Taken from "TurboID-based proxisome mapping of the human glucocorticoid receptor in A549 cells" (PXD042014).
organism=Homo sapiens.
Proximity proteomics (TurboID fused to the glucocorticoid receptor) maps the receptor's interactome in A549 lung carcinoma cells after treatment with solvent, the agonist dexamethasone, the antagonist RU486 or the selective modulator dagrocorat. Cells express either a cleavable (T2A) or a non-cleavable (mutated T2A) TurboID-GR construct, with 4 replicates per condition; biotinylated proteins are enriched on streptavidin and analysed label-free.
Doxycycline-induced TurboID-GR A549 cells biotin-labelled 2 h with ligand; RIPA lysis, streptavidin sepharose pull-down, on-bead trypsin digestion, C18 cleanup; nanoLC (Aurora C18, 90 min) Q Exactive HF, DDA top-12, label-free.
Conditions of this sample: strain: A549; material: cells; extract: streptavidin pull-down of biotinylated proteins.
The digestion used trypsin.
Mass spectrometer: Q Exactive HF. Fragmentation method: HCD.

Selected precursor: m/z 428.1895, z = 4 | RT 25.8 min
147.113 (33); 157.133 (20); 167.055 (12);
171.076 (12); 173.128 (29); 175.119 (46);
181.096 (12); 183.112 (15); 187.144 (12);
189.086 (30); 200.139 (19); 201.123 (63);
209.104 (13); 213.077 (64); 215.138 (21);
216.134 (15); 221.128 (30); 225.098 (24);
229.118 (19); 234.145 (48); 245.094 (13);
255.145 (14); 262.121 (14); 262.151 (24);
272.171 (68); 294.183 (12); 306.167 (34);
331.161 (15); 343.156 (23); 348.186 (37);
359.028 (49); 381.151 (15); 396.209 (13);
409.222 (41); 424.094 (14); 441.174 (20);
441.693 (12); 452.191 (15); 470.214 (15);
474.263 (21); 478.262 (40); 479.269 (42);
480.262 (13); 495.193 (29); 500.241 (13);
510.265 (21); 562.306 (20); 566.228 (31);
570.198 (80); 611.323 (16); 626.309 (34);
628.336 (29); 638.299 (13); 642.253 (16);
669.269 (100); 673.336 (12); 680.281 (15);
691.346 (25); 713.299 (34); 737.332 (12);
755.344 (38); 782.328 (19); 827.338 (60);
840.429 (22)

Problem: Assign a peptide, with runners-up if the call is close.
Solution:
1. FNAHGDANTIVC(+119.00)NSK [90%]

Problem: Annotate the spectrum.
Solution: 147.11 y1+; 216.13 y2-H2O+; 234.15 y2+; 245.09 b2-NH3+; 262.12 b2+; 331.16 y3-NH3+; 348.19 y3+; 381.15 internal AHGD; 424.09 internal C(+119.00)NS; 470.21 b4+; 570.20 y4+; 642.25 b6+; 669.27 y5+; 680.28 y12-H2O++; 713.30 b7+; 782.33 b14++; 827.34 b8+

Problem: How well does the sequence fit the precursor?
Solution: Since the calculated m/z is 428.1897, the error works out to -0.5 ppm.

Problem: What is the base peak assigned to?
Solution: The signal at m/z 669.269 is annotated y5+: the last 5 residues (VCNSK), charge 1+.

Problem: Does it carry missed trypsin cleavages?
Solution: No.